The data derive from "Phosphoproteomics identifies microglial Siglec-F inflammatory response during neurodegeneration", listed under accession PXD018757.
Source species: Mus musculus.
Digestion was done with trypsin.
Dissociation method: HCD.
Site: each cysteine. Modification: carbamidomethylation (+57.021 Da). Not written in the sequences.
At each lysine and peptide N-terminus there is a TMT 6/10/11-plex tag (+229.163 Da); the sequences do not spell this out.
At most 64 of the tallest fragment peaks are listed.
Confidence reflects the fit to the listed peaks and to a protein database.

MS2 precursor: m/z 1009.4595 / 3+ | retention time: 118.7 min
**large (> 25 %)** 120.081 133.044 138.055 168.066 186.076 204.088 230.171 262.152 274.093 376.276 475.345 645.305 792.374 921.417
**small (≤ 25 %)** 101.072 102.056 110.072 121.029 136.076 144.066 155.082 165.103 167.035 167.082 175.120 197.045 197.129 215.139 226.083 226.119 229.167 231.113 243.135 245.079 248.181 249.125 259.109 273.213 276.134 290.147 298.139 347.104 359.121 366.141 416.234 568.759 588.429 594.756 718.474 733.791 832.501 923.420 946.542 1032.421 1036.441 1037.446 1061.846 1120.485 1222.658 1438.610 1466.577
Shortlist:
  GGGEDFEDT[Phospho]CGELEFQNDEIVK (confidence 90%)
Modified residues: phosphorylation on T9 | Calculated mass: 3025.3306 Da | Error: +8.6 ppm | Explained intensity: 50% | Cleavages seen: 9 of 21 | From protein: Sodium/calcium exchanger 1 (Slc8a1, G3X9J1) | Residues: 580-601 | Organism: Mus musculus | Stretches of unproven order: G1-D5, T9-Q16, D18-E19
Peak identities: 101.07 is imm(Q); 102.06 is imm(E); 120.08 is imm(F); 133.04 is imm(C(cam)); 230.17 is tag ion; 347.10 is int. CGE; 359.12 is int. NDE; 376.28 is y(1); 475.35 is y(2); 588.43 is y(3); 645.31 is b(5); 792.37 is b(6); 832.50 is y(5); 921.42 is b(7); 946.54 is y(6); 1036.44 is b(8); 1037.45 is b(8) 13C